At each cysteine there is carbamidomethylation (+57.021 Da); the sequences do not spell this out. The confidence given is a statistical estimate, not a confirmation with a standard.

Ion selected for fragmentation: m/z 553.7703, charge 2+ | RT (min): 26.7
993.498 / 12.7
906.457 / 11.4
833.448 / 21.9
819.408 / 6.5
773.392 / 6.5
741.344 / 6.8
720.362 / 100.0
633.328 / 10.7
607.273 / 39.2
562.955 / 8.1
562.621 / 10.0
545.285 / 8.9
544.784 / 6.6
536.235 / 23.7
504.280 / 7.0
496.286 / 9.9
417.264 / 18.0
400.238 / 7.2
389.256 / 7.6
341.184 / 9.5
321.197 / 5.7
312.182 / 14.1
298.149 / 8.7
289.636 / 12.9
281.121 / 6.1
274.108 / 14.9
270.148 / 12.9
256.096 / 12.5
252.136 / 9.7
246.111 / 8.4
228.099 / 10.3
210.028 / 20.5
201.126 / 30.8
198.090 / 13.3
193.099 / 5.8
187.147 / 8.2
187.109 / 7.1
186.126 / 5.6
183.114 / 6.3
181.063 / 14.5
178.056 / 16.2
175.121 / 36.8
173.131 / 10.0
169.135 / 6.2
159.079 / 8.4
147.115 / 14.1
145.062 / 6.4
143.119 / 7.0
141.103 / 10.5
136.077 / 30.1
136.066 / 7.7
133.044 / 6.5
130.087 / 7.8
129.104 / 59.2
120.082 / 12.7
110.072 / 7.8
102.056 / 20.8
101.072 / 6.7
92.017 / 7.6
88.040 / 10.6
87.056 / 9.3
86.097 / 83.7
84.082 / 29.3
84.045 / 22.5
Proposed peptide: DGTISEDTIR
Estimated probability: 99%
Modified residues: none; Molecular formula: C44H75N13O20; Mass error: +0.8 ppm; Intensity explained: 36%; Source protein: Tumor susceptibility gene 101 protein (Tsg101, Q61187); Neutral mass: 1105.526 Da; Residues whose order the peaks leave open: D1-T3, T8-I9
Peak annotations: 84.05 (E-H2O immonium); 86.10 (L/I immonium); 88.04 (a1); 102.06 (E immonium); 145.06 (a2); 175.12 (y1); 246.11 (a3); 256.10 (b3-H2O); 274.11 (b3); 389.26 (y3); 504.28 (y4); 633.33 (y5); 720.36 (y6); 833.45 (y7)

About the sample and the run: The sample was obtained from Mus musculus. Sample details: material: keratinocytes; genotype: Cre-inducible TurboID-MAP3K1 transgenic. The proteins were cleaved with trypsin. Measured on Orbitrap Eclipse (HCD).